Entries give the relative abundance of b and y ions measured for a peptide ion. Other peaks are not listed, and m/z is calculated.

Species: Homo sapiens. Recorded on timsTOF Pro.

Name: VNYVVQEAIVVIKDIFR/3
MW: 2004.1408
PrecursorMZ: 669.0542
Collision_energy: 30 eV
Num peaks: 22
214.119 28 b2
322.187 29 y2
377.182 45 b3
476.250 57 b4
550.298 35 y4
551.853 27 y9 2+
587.371 72 y10 2+
651.893 26 y11 2+
678.393 45 y5
715.922 51 y12 2+
765.456 48 y13 2+
791.477 82 y6
814.990 65 y14 2+
890.546 26 y7
896.522 100 y15 2+
903.457 40 b8
953.543 60 y16 2+
989.614 45 y8
1102.698 65 y9
1173.735 52 y10
1302.778 38 y11
1430.837 12 y12

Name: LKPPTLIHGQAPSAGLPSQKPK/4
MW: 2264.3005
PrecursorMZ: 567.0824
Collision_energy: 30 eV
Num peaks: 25
244.166 90 y2
294.179 41 y5 2+
342.706 77 y6 2+
372.261 12 y3
463.277 27 y9 2+
500.319 52 y4
506.793 45 y10 2+
537.340 50 b5
543.327 40 b10 2+
555.319 45 y11 2+
578.846 100 b11 2+
587.351 59 y5
684.404 80 y6
706.406 20 b14 2+
751.907 74 y15 2+
791.459 72 b16 2+
854.509 78 y8
915.515 45 y18 2+
925.547 10 y9
964.042 53 y19 2+
1012.568 23 y20 2+
1012.579 65 y10
1085.647 45 b10
1109.631 40 y11
1180.668 69 y12

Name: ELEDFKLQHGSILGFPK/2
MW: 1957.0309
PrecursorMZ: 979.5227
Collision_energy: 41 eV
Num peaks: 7
487.203 52 b4
634.272 64 b5
674.424 45 y6
818.477 100 y8
875.451 53 b7
955.536 25 y9
1140.568 29 b9

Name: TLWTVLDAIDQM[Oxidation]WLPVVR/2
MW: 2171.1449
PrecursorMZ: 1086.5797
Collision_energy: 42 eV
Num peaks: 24
274.187 57 y2
373.256 16 y3
401.218 16 b3
470.309 100 y4
502.266 66 b4
583.393 31 y5
601.334 7 b5
714.419 15 b6
769.472 27 y6
829.445 8 b7
900.483 35 b8
916.507 43 y7
1013.567 34 b9
1044.566 21 y8
1128.594 14 b10
1159.593 21 y9
1256.652 17 b11
1272.677 34 y10
1343.714 18 y11
1403.688 8 b12
1458.741 18 y12
1571.825 17 y13
1589.767 38 b13
1670.893 39 y14

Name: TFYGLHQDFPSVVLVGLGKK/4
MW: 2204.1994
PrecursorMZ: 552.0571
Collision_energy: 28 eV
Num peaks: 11
332.229 42 y3
445.313 57 y4
502.335 100 y5
582.292 76 b5
601.403 59 y6
647.299 46 b11 2+
714.487 38 y7
746.367 34 b13 2+
813.556 61 y8
912.624 28 y9
1109.505 11 b9

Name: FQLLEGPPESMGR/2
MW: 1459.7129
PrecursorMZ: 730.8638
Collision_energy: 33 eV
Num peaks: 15
276.134 68 b2
389.218 70 b3
450.213 56 y4
502.302 51 b4
631.345 89 b5
676.308 72 y6
688.366 65 b6
773.361 96 y7
830.383 100 y8
959.425 28 y9
1072.509 61 y10
1098.547 13 b10
1185.593 47 y11
1229.587 14 b11
1286.609 49 b12

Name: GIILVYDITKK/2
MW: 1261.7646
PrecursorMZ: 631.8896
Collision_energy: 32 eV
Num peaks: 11
284.197 60 b3
376.255 100 y3
397.281 57 b4
489.340 48 y4
496.349 40 b5
604.366 77 y5
659.413 28 b6
767.430 13 y6
866.498 11 y7
979.582 58 y8
1092.666 27 y9

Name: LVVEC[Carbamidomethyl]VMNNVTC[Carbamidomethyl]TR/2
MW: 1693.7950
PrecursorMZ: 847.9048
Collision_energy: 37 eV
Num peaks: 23
213.160 20 b2
276.167 16 y2
312.228 21 b3
436.197 42 y3
441.271 33 b4
537.245 100 y4
601.301 37 b5
636.313 20 y5
700.370 22 b6
750.356 25 y6
831.410 17 b7
864.399 41 y7
945.453 5 b8
995.440 43 y8
1059.496 9 b9
1094.508 28 y9
1158.565 15 b10
1254.539 39 y10
1259.612 5 b11
1383.581 25 y11
1419.643 4 b12
1482.650 17 y12
1520.691 3 b13

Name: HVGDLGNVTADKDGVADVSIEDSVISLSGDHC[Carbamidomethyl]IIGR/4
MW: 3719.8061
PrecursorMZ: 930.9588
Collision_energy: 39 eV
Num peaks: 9
739.865 41 b15 2+
792.400 48 b8
925.948 90 b19 2+
964.485 31 b10
982.490 56 b20 2+
1029.020 100 y19 2+
1148.040 33 b23 2+
1200.097 66 y23 2+
1214.595 18 y11

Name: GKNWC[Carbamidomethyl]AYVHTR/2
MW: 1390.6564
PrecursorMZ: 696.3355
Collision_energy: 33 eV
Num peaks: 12
300.167 44 b3
413.226 89 y3
486.246 57 b4
512.294 52 y4
646.277 100 b5
675.357 30 y5
717.314 49 b6
746.394 12 y6
906.425 54 y7
979.445 22 b8
1092.504 39 y8
1206.547 62 y9

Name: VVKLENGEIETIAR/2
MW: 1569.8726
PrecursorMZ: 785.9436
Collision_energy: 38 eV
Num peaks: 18
199.144 57 b2
327.239 42 b3
359.240 35 y3
440.323 9 b4
460.288 76 y4
569.366 100 b5
589.330 63 y5
683.409 13 b6
702.414 31 y6
831.457 85 y7
869.473 69 b8
888.479 31 y8
982.557 32 b9
1002.521 81 y9
1111.599 38 b10
1131.564 49 y10
1244.648 21 y11
1372.743 9 y12

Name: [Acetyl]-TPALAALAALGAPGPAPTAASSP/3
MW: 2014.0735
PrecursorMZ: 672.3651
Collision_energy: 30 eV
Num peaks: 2
567.314 100 b6
1217.689 16 b14